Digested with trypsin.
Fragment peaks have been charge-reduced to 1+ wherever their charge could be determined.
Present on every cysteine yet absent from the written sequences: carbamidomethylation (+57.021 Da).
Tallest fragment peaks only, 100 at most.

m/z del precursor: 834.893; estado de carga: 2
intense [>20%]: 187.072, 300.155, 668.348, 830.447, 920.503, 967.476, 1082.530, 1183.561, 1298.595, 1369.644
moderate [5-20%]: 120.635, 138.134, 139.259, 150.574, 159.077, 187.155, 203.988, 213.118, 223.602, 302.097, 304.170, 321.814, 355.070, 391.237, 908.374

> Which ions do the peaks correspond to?
300.155  b3
187.072  b2
1298.595  y11
967.476  y8
668.348  y5
1082.530  y9
1183.561  y10
1369.644  y12
302.097  int DDA
159.077  a2
391.237  y3

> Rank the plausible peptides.
GELADTDDALNYLMK, 99%